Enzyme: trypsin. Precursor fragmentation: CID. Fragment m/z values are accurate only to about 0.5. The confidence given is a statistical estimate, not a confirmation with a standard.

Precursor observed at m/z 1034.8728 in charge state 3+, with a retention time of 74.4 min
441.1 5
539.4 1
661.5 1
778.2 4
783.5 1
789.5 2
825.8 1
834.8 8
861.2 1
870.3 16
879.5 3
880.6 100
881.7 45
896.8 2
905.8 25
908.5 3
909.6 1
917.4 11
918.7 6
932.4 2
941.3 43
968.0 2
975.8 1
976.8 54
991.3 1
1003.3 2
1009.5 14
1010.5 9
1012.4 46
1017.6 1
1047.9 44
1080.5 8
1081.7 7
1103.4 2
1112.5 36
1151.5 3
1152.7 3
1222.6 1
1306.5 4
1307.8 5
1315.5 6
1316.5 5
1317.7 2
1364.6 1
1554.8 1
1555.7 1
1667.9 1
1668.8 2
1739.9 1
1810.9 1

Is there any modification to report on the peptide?
Yes, the peptide is modified: a TMT 6/10/11-plex tag on the N-terminus, carbamidomethylation on C1 and a TMT 6/10/11-plex tag on K27.

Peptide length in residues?
27 residues in total.

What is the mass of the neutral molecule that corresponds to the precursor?
3101.597 Da, where the mass equals 3 times (m/z − 1.00728).

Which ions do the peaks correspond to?
* 778.2 = b14^2
* 789.5 = b6
* 834.8 = b15^2
* 870.3 = b16^2
* 880.6 = y5
* 881.7 = y5+i
* 905.8 = b17^2
* 917.4 = b7
* 941.3 = b18^2
* 976.8 = b19^2
* 1009.5 = y6
* 1010.5 = y6+i
* 1012.4 = b20^2
* 1047.9 = b21^2
* 1080.5 = y7
* 1112.5 = b22^2 or b9-17
* 1315.5 = b11
* 1316.5 = b11+i
* 1554.8 = b14
* 1555.7 = b14+i
* 1667.9 = b15
* 1668.8 = b15+i

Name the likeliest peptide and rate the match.
(tmt)-C(cam)GTLGAQPDGEPAALAAAAAAEPPFYK(tmt), 0.99

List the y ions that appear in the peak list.
y5, y6 and y7.

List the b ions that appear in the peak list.
b6, b7, b11, b14, b15, b16, b17, b18, b19, b20 and b21.

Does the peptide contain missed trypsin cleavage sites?
No site was missed.